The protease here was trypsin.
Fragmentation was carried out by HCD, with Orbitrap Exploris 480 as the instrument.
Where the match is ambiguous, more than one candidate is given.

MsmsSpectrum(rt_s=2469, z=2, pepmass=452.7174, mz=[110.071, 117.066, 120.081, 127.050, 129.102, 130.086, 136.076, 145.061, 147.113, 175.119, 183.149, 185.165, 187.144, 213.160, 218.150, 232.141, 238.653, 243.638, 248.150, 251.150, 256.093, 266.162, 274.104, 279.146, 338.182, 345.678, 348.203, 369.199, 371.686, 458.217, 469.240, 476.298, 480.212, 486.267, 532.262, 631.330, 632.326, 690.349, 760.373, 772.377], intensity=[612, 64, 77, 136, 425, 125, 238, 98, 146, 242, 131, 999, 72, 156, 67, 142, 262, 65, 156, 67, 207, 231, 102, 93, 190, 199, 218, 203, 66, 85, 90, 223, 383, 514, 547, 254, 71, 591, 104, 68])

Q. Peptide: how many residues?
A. The peptide is 8 residues long.

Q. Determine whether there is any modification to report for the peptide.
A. No modifications to list.

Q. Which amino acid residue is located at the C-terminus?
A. Residue: arginine (R).

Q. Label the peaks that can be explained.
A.
y1	175.119
y2	232.141
y3	369.199
y4	532.262
y5	631.330
y6	760.373
b2	145.061
b3	274.104
y6-18^2	371.686
b2-18	127.050
b3-18	256.093
a2	117.066
imm. H	110.071
imm. Y	136.076

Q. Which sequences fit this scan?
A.
1. GSEVYHGR	0.99